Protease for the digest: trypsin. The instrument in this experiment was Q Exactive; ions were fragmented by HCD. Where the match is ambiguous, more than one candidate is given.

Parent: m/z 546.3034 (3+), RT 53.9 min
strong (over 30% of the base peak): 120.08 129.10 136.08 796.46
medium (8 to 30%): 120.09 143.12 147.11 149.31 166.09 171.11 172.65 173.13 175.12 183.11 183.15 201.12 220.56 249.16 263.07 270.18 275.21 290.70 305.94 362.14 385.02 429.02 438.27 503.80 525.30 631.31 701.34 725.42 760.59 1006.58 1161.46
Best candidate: VGIVM[+15.9949]DPIASISYKK 0.99
Modifications: oxidation on M5; Formula: C74H125N17O22S; Precursor error: -1.3 ppm; Explained intensity: 71%; Cleavages seen: 8 of 14; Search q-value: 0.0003; Measured neutral mass: 1635.888 Da; Order not shown by the fragments: V1-I3, V4-D6, P7-I8, S10-I11
Marked peaks: 147.11 (y1 +K) | 275.21 (y2 +K) | 438.27 (y3 +Y) | 525.30 (y4 +S) | 725.42 (y6 +SI) | 796.46 (y7 +A) | 1006.58 (y9 +PI) | 503.80 (y9 2+) | 270.18 (b3 +VGI) | 631.31 (b6 +VM[+15.9949]D) | 129.10 (a2) | 143.12 (internal GI-CO) | 171.11 (internal GI) | 173.13 (internal SI-CO) | 183.11 (internal SI-H2O) | 201.12 (internal SI) | 263.07 (internal M[+15.9949]D) | 362.14 (internal VM[+15.9949]D) | 136.08 (Imm-Y)